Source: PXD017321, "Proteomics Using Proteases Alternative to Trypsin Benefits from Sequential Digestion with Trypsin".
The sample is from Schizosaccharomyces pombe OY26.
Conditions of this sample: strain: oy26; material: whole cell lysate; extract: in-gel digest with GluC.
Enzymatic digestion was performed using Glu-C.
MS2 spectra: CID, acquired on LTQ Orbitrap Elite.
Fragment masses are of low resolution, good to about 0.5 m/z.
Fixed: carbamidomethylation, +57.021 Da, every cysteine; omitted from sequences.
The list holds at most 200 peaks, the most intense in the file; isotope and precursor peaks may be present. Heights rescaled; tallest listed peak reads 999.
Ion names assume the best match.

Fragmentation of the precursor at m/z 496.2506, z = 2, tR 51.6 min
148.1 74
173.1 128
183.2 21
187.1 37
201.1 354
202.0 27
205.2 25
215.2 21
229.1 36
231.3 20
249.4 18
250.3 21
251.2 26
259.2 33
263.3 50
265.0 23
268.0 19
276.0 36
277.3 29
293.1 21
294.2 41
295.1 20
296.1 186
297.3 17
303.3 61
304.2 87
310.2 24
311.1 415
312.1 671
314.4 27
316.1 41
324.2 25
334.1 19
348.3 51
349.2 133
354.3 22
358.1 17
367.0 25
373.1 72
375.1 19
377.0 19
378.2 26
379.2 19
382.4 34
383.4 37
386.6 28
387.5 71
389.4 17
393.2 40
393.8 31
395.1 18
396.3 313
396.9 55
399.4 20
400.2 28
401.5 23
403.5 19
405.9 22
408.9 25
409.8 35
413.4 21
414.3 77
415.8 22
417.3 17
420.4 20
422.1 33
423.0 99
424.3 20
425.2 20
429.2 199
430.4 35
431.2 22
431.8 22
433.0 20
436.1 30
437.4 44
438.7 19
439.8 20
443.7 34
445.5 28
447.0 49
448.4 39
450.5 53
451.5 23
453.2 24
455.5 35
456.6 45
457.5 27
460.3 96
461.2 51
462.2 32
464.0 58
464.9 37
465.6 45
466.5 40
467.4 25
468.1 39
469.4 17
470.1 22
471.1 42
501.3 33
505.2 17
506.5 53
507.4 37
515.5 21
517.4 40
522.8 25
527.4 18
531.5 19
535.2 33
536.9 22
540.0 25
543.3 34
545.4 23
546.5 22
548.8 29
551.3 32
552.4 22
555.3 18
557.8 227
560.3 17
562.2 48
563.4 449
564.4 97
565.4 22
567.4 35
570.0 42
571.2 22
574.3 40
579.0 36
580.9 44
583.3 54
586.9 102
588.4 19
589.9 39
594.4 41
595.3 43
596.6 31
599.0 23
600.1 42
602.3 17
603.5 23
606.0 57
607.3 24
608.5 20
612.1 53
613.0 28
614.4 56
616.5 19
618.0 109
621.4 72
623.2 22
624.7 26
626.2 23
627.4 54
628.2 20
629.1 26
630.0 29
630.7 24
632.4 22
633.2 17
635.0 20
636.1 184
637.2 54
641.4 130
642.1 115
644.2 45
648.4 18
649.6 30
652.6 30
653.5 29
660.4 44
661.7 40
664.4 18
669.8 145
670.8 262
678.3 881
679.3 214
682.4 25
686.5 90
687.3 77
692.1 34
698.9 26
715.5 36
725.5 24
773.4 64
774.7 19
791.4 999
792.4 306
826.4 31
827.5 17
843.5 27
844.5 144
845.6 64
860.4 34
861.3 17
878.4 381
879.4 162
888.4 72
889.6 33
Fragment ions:
148.1  y1 +E
378.2  y3 +TE
563.4  y5 +GK
678.3  y6 +D
791.4  y7 +I
396.3  y7²⁺
878.4  y8 +S
201.1  b2 +IS
429.2  b4 +ID
614.4  b6 +GK
844.5  b8 +TE
296.1  b3-H2O
826.4  b8-H2O
173.1  a2
430.4  b4 isotope
564.4  y5 isotope
679.3  y6 isotope
792.4  y7 isotope
845.6  b8 isotope
879.4  y8 isotope
Peptide call: ISIDGKTEE
Reliability: confident
Also possible: -
Formula: C41H70N10O18
Monoisotopic mass: 990.4870 Da
Mass error: -0.3 ppm
Bond coverage: 6 of 8
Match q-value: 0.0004
From protein: BSD domain-containing protein C22A12.14c (SPAC22A12.14c, O13905)
Protein positions: 171-179
Species: Schizosaccharomyces pombe